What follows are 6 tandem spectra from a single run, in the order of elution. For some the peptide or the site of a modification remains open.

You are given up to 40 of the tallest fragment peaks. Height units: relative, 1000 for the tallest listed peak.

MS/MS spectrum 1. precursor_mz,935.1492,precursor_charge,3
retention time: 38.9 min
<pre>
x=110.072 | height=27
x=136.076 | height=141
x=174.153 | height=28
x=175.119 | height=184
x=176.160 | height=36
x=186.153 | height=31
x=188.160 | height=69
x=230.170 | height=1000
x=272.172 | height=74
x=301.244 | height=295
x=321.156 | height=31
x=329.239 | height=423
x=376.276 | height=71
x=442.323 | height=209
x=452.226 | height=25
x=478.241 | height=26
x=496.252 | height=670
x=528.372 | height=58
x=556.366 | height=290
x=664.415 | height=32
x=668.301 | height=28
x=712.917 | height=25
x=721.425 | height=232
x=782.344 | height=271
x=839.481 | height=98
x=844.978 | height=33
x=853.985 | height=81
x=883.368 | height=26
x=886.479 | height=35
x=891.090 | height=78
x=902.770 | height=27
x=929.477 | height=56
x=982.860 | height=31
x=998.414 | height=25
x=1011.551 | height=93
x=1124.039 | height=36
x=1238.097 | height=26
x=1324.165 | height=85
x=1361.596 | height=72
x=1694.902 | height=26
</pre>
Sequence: [TMT6plex]-VLNPSGAK[TMT6plex]TDTYVTDNGDGTYR as its M+1 isotope [0.90]
Modified residues: a TMT 6/10/11-plex tag on the N-terminus and a TMT 6/10/11-plex tag on K8; Theoretical neutral mass: 2801.4237 Da; Bonds covered: 9 of 21; Protein's organism: Mus musculus; Order not shown by the fragments: P4-D10, T11-V13, T14-D15, G17-D18, G19-Y21
Ions assigned:
<pre>
x=110.072 | height=27 | label=?
x=136.076 | height=141 | label=immonium Y
x=174.153 | height=28 | label=?
x=175.119 | height=184 | label=y1
x=176.160 | height=36 | label=?
x=186.153 | height=31 | label=?
x=188.160 | height=69 | label=?
x=230.170 | height=1000 | label=tag ion
x=272.172 | height=74 | label=?
x=301.244 | height=295 | label=a1
x=321.156 | height=31 | label=y2-NH3
x=329.239 | height=423 | label=b1
x=376.276 | height=71 | label=?
x=442.323 | height=209 | label=b2
x=452.226 | height=25 | label=?
x=478.241 | height=26 | label=y4-H2O
x=496.252 | height=670 | label=y4
x=528.372 | height=58 | label=a3
x=556.366 | height=290 | label=b3
x=664.415 | height=32 | label=?
x=668.301 | height=28 | label=y6
x=712.917 | height=25 | label=b10-NH3 2+
x=721.425 | height=232 | label=b10 2+
x=782.344 | height=271 | label=y7
x=839.481 | height=98 | label=?
x=844.978 | height=33 | label=?
x=853.985 | height=81 | label=?
x=883.368 | height=26 | label=?
x=886.479 | height=35 | label=?
x=891.090 | height=78 | label=?
x=902.770 | height=27 | label=?
x=929.477 | height=56 | label=?
x=982.860 | height=31 | label=?
x=998.414 | height=25 | label=y9
x=1011.551 | height=93 | label=?
x=1124.039 | height=36 | label=y19 2+
x=1238.097 | height=26 | label=?
x=1324.165 | height=85 | label=?
x=1361.596 | height=72 | label=y12
x=1694.902 | height=26 | label=?
</pre>

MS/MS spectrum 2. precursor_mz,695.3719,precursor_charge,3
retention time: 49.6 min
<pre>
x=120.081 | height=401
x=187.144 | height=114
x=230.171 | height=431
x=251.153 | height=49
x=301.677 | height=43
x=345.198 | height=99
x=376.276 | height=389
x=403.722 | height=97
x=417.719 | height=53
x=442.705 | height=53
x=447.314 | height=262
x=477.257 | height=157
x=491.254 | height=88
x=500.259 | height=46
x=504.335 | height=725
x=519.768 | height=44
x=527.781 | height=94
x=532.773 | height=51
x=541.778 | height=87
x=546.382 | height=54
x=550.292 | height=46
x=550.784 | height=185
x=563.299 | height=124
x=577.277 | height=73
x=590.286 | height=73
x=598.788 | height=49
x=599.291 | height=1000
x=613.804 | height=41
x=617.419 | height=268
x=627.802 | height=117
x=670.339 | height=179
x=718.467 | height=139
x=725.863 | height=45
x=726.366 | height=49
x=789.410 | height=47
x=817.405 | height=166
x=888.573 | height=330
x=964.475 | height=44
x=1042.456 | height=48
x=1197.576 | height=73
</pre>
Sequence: [TMT6plex]-YGIGEPLESEPVVAK[TMT6plex], carrying a potassium ion in place of a proton (+37.956 Da) at an undetermined site [0.30]
Ions assigned:
<pre>
x=120.081 | height=401 | label=?
x=187.144 | height=114 | label=?
x=230.171 | height=431 | label=tag ion
x=251.153 | height=49 | label=?
x=301.677 | height=43 | label=?
x=345.198 | height=99 | label=?
x=376.276 | height=389 | label=y1
x=403.722 | height=97 | label=?
x=417.719 | height=53 | label=?
x=442.705 | height=53 | label=?
x=447.314 | height=262 | label=y2
x=477.257 | height=157 | label=?
x=491.254 | height=88 | label=?
x=500.259 | height=46 | label=?
x=504.335 | height=725 | label=?
x=519.768 | height=44 | label=?
x=527.781 | height=94 | label=?
x=532.773 | height=51 | label=?
x=541.778 | height=87 | label=?
x=546.382 | height=54 | label=y3
x=550.292 | height=46 | label=?
x=550.784 | height=185 | label=?
x=563.299 | height=124 | label=y8 2+
x=577.277 | height=73 | label=?
x=590.286 | height=73 | label=?
x=598.788 | height=49 | label=?
x=599.291 | height=1000 | label=?
x=613.804 | height=41 | label=?
x=617.419 | height=268 | label=?
x=627.802 | height=117 | label=?
x=670.339 | height=179 | label=?
x=718.467 | height=139 | label=?
x=725.863 | height=45 | label=?
x=726.366 | height=49 | label=?
x=789.410 | height=47 | label=?
x=817.405 | height=166 | label=?
x=888.573 | height=330 | label=?
x=964.475 | height=44 | label=?
x=1042.456 | height=48 | label=?
x=1197.576 | height=73 | label=?
</pre>

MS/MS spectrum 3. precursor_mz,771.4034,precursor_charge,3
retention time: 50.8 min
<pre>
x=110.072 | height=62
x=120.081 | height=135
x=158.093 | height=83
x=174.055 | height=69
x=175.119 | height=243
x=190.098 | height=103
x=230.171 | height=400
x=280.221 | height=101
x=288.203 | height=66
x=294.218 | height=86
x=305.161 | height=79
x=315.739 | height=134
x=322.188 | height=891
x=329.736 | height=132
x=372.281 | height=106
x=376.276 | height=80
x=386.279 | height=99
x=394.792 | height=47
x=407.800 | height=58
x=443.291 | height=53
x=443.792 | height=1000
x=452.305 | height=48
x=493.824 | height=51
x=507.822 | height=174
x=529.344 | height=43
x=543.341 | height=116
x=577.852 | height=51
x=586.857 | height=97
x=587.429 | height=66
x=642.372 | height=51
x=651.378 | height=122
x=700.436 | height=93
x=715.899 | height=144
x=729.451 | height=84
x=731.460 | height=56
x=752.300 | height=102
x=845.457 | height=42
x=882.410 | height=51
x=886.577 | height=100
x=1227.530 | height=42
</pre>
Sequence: [TMT6plex]-K[TMT6plex]ALDQASEEIW[Dioxidation]NDFR [0.85]
Modified residues: a TMT 6/10/11-plex tag on the N-terminus, a TMT 6/10/11-plex tag on K1 and dioxidation on W11; Theoretical neutral mass: 2311.1850 Da; Bonds covered: 11 of 14; Protein's organism: Mus musculus; Order not shown by the fragments: I10-D13
Ions assigned:
<pre>
x=110.072 | height=62 | label=?
x=120.081 | height=135 | label=immonium F
x=158.093 | height=83 | label=y1-NH3
x=174.055 | height=69 | label=?
x=175.119 | height=243 | label=y1
x=190.098 | height=103 | label=?
x=230.171 | height=400 | label=tag ion
x=280.221 | height=101 | label=?
x=288.203 | height=66 | label=?
x=294.218 | height=86 | label=b1 2+
x=305.161 | height=79 | label=y2-NH3
x=315.739 | height=134 | label=?
x=322.188 | height=891 | label=y2
x=329.736 | height=132 | label=b2 2+
x=372.281 | height=106 | label=?
x=376.276 | height=80 | label=?
x=386.279 | height=99 | label=b3 2+
x=394.792 | height=47 | label=?
x=407.800 | height=58 | label=?
x=443.291 | height=53 | label=?
x=443.792 | height=1000 | label=b4 2+
x=452.305 | height=48 | label=?
x=493.824 | height=51 | label=?
x=507.822 | height=174 | label=b5 2+
x=529.344 | height=43 | label=?
x=543.341 | height=116 | label=b6 2+
x=577.852 | height=51 | label=b7-H2O 2+
x=586.857 | height=97 | label=b7 2+
x=587.429 | height=66 | label=b1
x=642.372 | height=51 | label=b8-H2O 2+
x=651.378 | height=122 | label=b8 2+
x=700.436 | height=93 | label=?
x=715.899 | height=144 | label=b9 2+
x=729.451 | height=84 | label=?
x=731.460 | height=56 | label=?
x=752.300 | height=102 | label=y5-NH3
x=845.457 | height=42 | label=?
x=882.410 | height=51 | label=y6
x=886.577 | height=100 | label=b4
x=1227.530 | height=42 | label=y9
</pre>

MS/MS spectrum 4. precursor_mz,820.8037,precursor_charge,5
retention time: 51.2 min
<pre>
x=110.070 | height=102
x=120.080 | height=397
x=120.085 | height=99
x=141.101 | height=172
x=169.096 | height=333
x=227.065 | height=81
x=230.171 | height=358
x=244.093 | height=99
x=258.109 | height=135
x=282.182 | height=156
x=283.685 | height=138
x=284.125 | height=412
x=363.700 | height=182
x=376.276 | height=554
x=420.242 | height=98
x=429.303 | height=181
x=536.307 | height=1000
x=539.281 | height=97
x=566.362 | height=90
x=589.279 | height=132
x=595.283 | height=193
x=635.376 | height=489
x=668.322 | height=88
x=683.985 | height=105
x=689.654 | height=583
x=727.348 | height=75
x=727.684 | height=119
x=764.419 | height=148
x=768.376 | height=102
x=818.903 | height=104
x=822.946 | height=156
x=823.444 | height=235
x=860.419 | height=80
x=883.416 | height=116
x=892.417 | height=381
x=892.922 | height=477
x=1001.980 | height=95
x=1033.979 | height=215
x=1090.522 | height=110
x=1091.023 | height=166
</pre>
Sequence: [TMT6plex]-KAHC[Carbamidomethyl]LSEVEHDTM[Oxidation]PADLPAIAADFVEDQEVC[Carbamidomethyl]K[TMT6plex] [0.90]
Modified residues: a TMT 6/10/11-plex tag on the N-terminus, carbamidomethylation on C4, oxidation on M13, carbamidomethylation on C31 and a TMT 6/10/11-plex tag on K32; Theoretical neutral mass: 4098.9742 Da; Bonds covered: 13 of 31; Protein's organism: Mus musculus; Order not shown by the fragments: K1-A2, S6-D11, P14-D16, P18-Q28
Ions assigned:
<pre>
x=110.070 | height=102 | label=immonium H
x=120.080 | height=397 | label=immonium F
x=120.085 | height=99 | label=?
x=141.101 | height=172 | label=internal-PA-CO
x=169.096 | height=333 | label=internal-PA
x=227.065 | height=81 | label=?
x=230.171 | height=358 | label=tag ion
x=244.093 | height=99 | label=internal-DQ
x=258.109 | height=135 | label=internal-QE
x=282.182 | height=156 | label=internal-LPA
x=283.685 | height=138 | label=b3 2+
x=284.125 | height=412 | label=internal-PAD
x=363.700 | height=182 | label=b4 2+
x=376.276 | height=554 | label=y1
x=420.242 | height=98 | label=b5 2+
x=429.303 | height=181 | label=b2
x=536.307 | height=1000 | label=y2
x=539.281 | height=97 | label=internal-PAIAAD
x=566.362 | height=90 | label=b3
x=589.279 | height=132 | label=?
x=595.283 | height=193 | label=b13 3+
x=635.376 | height=489 | label=y3
x=668.322 | height=88 | label=?
x=683.985 | height=105 | label=?
x=689.654 | height=583 | label=b16 3+
x=727.348 | height=75 | label=b17 3+
x=727.684 | height=119 | label=b17 3+ 13C
x=764.419 | height=148 | label=y4
x=768.376 | height=102 | label=b11 2+
x=818.903 | height=104 | label=b12 2+
x=822.946 | height=156 | label=?
x=823.444 | height=235 | label=?
x=860.419 | height=80 | label=?
x=883.416 | height=116 | label=b13-H2O 2+
x=892.417 | height=381 | label=b13 2+
x=892.922 | height=477 | label=b13 2+ 13C
x=1001.980 | height=95 | label=?
x=1033.979 | height=215 | label=b16 2+
x=1090.522 | height=110 | label=b17 2+
x=1091.023 | height=166 | label=b17 2+ 13C
</pre>

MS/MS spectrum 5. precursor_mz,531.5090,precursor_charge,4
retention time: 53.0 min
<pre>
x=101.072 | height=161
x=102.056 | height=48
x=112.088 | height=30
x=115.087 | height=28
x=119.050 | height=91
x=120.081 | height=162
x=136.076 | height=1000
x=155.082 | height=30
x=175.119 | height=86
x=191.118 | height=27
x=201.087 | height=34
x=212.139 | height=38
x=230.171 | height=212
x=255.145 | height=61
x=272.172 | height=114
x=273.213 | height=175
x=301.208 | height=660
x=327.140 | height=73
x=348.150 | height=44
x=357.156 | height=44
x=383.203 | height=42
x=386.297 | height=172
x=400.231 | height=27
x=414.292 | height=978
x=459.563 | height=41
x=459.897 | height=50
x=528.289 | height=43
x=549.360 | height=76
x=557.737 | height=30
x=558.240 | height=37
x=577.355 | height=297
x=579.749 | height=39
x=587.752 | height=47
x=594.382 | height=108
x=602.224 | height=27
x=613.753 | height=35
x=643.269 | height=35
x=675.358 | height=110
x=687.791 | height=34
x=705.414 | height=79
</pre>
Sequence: [TMT6plex]-ALYQAEAFTADFQQPR plus a calcium ion in place of two protons (+37.947 Da), site not determined [0.90]
Protein's organism: Mus musculus
Ions assigned:
<pre>
x=101.072 | height=161 | label=immonium Q
x=102.056 | height=48 | label=immonium E
x=112.088 | height=30 | label=immonium R-NH3
x=115.087 | height=28 | label=?
x=119.050 | height=91 | label=?
x=120.081 | height=162 | label=immonium F
x=136.076 | height=1000 | label=immonium Y
x=155.082 | height=30 | label=?
x=175.119 | height=86 | label=y1
x=191.118 | height=27 | label=?
x=201.087 | height=34 | label=internal-AE
x=212.139 | height=38 | label=?
x=230.171 | height=212 | label=tag ion
x=255.145 | height=61 | label=y2-NH3
x=272.172 | height=114 | label=y2
x=273.213 | height=175 | label=a1
x=301.208 | height=660 | label=b1
x=327.140 | height=73 | label=?
x=348.150 | height=44 | label=?
x=357.156 | height=44 | label=?
x=383.203 | height=42 | label=y3-NH3
x=386.297 | height=172 | label=a2
x=400.231 | height=27 | label=y3
x=414.292 | height=978 | label=b2
x=459.563 | height=41 | label=?
x=459.897 | height=50 | label=?
x=528.289 | height=43 | label=y4
x=549.360 | height=76 | label=a3
x=557.737 | height=30 | label=?
x=558.240 | height=37 | label=?
x=577.355 | height=297 | label=b3
x=579.749 | height=39 | label=?
x=587.752 | height=47 | label=?
x=594.382 | height=108 | label=?
x=602.224 | height=27 | label=?
x=613.753 | height=35 | label=?
x=643.269 | height=35 | label=?
x=675.358 | height=110 | label=y5
x=687.791 | height=34 | label=?
x=705.414 | height=79 | label=b4
</pre>

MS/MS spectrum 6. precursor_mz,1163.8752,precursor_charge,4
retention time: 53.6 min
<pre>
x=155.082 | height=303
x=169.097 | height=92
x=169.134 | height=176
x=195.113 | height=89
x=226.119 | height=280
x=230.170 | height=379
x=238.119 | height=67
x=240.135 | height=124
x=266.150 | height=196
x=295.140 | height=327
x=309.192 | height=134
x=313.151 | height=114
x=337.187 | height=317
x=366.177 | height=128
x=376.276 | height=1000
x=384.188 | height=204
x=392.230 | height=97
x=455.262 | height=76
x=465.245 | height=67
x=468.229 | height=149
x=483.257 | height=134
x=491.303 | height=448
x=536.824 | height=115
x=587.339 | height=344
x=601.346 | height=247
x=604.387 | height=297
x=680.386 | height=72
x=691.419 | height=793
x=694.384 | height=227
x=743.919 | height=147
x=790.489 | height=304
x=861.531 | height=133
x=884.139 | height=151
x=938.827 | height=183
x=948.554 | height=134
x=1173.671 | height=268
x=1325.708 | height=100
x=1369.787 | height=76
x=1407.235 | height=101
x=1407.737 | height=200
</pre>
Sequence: [TMT6plex]-EK[TMT6plex]EVQEWVFSEGEK[TMT6plex]QEYPPAAMPVPGASAVSLDK[TMT6plex] as its M+3 isotope [0.90]
Modified residues: a TMT 6/10/11-plex tag on the N-terminus, a TMT 6/10/11-plex tag on K2, a TMT 6/10/11-plex tag on K14 and a TMT 6/10/11-plex tag on K34; Theoretical neutral mass: 4648.4546 Da; Bonds covered: 15 of 33; Protein's organism: Mus musculus; Order not shown by the fragments: E1-Q5, F9-E16, P18-M22, P23-V24, P25-A27
Ions assigned:
<pre>
x=155.082 | height=303 | label=internal-PG
x=169.097 | height=92 | label=internal-PA
x=169.134 | height=176 | label=?
x=195.113 | height=89 | label=internal-PP
x=226.119 | height=280 | label=internal-PGA
x=230.170 | height=379 | label=tag ion
x=238.119 | height=67 | label=?
x=240.135 | height=124 | label=internal-PAA
x=266.150 | height=196 | label=internal-PPA
x=295.140 | height=327 | label=?
x=309.192 | height=134 | label=?
x=313.151 | height=114 | label=internal-PGAS
x=337.187 | height=317 | label=internal-PPAA
x=366.177 | height=128 | label=?
x=376.276 | height=1000 | label=y1
x=384.188 | height=204 | label=internal-PGASA
x=392.230 | height=97 | label=?
x=455.262 | height=76 | label=?
x=465.245 | height=67 | label=?
x=468.229 | height=149 | label=internal-PPAAM
x=483.257 | height=134 | label=internal-PGASAV
x=491.303 | height=448 | label=y2
x=536.824 | height=115 | label=b5 2+
x=587.339 | height=344 | label=y10 2+
x=601.346 | height=247 | label=b6 2+
x=604.387 | height=297 | label=y3
x=680.386 | height=72 | label=?
x=691.419 | height=793 | label=y4
x=694.384 | height=227 | label=b7 2+
x=743.919 | height=147 | label=b8 2+
x=790.489 | height=304 | label=y5
x=861.531 | height=133 | label=y6
x=884.139 | height=151 | label=b16 3+
x=938.827 | height=183 | label=?
x=948.554 | height=134 | label=y7
x=1173.671 | height=268 | label=y10
x=1325.708 | height=100 | label=b16 2+
x=1369.787 | height=76 | label=y12
x=1407.235 | height=101 | label=b17 2+
x=1407.737 | height=200 | label=b17 2+ 13C
</pre>

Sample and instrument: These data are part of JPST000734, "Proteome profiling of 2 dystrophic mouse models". The sample was prepared from Mus musculus. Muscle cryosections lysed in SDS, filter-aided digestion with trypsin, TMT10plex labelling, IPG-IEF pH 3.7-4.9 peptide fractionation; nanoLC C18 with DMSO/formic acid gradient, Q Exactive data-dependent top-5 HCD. The sample: strain: C57BL/6 background; material: tibialis anterior muscle; health: mixed: healthy and Duchenne muscular dystrophy models; multiplexed genotypes: wild type, mdx, mdx52 (3 mice each); fraction: IEF fraction 37. The peptides come from proteins digested with trypsin. Instrument: Q Exactive, HCD.